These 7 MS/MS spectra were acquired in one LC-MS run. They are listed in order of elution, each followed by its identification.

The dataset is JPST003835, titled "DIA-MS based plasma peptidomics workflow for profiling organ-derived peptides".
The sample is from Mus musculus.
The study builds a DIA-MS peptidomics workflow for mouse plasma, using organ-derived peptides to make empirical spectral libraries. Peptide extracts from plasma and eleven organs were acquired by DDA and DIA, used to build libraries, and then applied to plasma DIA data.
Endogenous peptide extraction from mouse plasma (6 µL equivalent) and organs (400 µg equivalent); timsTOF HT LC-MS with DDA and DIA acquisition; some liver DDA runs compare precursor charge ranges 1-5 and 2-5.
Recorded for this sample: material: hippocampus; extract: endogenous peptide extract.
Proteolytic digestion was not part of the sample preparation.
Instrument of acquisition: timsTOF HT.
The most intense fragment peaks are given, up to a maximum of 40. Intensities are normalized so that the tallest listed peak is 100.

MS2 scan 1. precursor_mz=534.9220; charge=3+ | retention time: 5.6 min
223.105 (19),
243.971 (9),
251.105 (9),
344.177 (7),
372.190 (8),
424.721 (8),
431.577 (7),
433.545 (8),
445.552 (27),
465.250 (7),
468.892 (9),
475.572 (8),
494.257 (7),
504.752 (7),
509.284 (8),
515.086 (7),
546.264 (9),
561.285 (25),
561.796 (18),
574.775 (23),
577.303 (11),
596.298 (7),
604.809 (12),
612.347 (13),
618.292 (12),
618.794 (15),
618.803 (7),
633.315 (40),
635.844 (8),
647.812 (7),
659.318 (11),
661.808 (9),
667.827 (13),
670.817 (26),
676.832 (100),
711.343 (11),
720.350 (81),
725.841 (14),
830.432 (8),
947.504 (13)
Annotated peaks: 223.105 (a2), 251.105 (b2), 465.250 (y9-H2O++), 561.285 (y11++), 596.298 (y12-NH3++), 604.809 (y12++), 612.347 (y6), 633.315 (y13++), 667.827 (y14-H2O++), 676.832 (y14++), 711.343 (y15-H2O++), 720.350 (y15++), 947.504 (y9)
Match: YSSGSSSPTHAKSAHV
Estimated confidence: 0.90

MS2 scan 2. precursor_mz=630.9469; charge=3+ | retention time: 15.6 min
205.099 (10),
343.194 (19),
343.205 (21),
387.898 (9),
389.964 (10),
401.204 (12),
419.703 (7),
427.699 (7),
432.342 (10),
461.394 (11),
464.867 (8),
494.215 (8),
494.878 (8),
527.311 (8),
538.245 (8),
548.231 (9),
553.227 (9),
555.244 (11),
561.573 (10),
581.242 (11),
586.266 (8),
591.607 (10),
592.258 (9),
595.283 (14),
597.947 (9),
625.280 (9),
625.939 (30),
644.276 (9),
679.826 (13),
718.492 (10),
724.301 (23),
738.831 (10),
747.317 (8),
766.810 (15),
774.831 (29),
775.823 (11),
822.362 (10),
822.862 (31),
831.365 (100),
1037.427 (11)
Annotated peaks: 205.099 (internal GF), 343.194 (b3), 401.204 (internal LTAD), 427.699 (b8++), 553.227 (y5), 586.266 (internal PSYHT), 625.280 (parent-NH3+++), 724.301 (y13++), 774.831 (y14++), 822.362 (y15-H2O++), 822.862 (y15-NH3++), 831.365 (y15++), 1037.427 (y9)
Match: TQLTADSHPSYHTDGFN
Estimated confidence: 0.90

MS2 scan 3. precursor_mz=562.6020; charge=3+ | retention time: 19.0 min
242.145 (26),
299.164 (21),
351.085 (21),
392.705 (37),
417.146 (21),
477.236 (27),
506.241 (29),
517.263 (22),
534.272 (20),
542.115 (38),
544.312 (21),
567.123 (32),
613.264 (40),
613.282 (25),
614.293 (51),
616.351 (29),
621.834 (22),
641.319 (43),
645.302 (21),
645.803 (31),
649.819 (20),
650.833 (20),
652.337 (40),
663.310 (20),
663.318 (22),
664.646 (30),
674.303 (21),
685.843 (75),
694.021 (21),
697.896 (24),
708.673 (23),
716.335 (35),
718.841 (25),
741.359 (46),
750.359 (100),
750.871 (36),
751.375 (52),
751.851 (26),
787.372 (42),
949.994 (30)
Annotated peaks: 645.302 (y6), 674.303 (b13-NH3++), 685.843 (y13++), 716.335 (y7), 741.359 (y14-H2O++), 750.359 (y14++), 787.372 (y8)
Match: GEEEARQVAAEHGFGV
Estimated confidence: 0.90

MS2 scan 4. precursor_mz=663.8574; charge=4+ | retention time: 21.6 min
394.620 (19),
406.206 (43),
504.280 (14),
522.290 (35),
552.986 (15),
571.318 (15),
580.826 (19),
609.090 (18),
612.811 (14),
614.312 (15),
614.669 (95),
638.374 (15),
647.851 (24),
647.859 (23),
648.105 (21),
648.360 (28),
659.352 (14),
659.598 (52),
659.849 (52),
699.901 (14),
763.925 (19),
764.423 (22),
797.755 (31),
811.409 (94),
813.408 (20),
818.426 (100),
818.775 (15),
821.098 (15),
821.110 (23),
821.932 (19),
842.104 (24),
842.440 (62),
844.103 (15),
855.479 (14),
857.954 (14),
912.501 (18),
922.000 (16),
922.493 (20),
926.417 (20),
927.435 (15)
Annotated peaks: 406.206 (y7++), 522.290 (b10++), 614.669 (b17+++), 647.851 (parent-CH4SO++++), 648.105 (parent-CH4SO++++ isotope), 648.360 (parent-CH4SO++++ 2nd isotope), 659.352 (parent-H2O++++), 659.598 (parent-NH3++++), 659.849 (parent-NH3++++ isotope), 699.901 (b13++), 763.925 (b14++), 764.423 (b14++ isotope), 811.409 (y7), 813.408 (b8-H2O), 818.426 (y22+++), 842.104 (y23+++), 842.440 (y23+++ isotope), 855.479 (b16-NH3++), 912.501 (b17-H2O++)
Match: KAPSGRM[Oxidation]SVLKNLQSLDPSHRISD
Estimated confidence: 0.90

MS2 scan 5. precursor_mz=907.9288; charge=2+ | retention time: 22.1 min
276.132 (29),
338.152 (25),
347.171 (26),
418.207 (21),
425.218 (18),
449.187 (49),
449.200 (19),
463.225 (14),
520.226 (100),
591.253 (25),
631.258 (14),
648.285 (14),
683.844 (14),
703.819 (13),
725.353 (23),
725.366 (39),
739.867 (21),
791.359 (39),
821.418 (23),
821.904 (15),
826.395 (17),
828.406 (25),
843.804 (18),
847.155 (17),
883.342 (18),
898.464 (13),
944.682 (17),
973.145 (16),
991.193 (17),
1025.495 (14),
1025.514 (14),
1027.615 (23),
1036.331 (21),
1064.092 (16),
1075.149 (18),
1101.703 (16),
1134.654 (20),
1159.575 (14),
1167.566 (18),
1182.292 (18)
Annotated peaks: 347.171 (internal FQA), 418.207 (internal FQAA), 449.187 (b3), 520.226 (b4), 591.253 (b5), 631.258 (b6-NH3), 648.285 (b6), 683.844 (y15++), 725.353 (y7), 821.418 (y17++), 826.395 (y8), 1025.495 (y10), 1167.566 (y12)
Match: [Acetyl]-MFQAAGAAQATPSHEAKG
Estimated confidence: 0.90

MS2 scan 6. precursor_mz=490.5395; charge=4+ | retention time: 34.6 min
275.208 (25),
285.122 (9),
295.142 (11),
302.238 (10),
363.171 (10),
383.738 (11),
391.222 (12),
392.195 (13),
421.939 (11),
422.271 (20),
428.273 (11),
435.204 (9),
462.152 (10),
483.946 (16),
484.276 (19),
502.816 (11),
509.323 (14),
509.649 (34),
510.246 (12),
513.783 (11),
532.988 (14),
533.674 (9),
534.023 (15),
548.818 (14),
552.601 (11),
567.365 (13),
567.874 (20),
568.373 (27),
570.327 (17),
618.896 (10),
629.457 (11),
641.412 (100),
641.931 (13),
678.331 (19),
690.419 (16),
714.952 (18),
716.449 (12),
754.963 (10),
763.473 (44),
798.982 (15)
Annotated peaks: 275.208 (y2), 363.171 (b4), 392.195 (internal PFF), 502.816 (y8-NH3++), 509.323 (y12+++), 532.988 (y13+++), 567.874 (y9++), 568.373 (y9++ isotope), 641.412 (y10++), 678.331 (b7), 714.952 (y11++), 754.963 (y12-NH3++), 763.473 (y12++), 798.982 (y13++)
Match: SGFAAPFFIVRHQLLKK
Estimated confidence: 0.90

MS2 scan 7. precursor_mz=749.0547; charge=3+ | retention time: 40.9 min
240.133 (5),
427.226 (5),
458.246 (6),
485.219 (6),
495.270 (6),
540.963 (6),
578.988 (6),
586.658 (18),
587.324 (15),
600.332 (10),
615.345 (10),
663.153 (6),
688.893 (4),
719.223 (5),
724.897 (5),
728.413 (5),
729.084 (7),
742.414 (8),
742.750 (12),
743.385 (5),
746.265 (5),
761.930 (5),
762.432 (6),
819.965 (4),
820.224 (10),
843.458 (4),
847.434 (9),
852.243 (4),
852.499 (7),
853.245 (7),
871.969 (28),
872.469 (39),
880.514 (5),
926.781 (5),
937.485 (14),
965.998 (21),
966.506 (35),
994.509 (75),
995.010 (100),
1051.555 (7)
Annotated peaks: 240.133 (b3-H2O), 485.219 (b6-H2O), 743.385 (parent-NH3+++), 761.930 (y11++), 762.432 (y11++ isotope), 843.458 (y12++), 871.969 (y13++), 872.469 (y13++ isotope), 937.485 (y14++), 965.998 (y15++), 966.506 (y15++ isotope), 994.509 (y16++), 995.010 (y16++ isotope)
Match: GSLGGMGYFAYWYLKKKYI
Estimated confidence: 0.90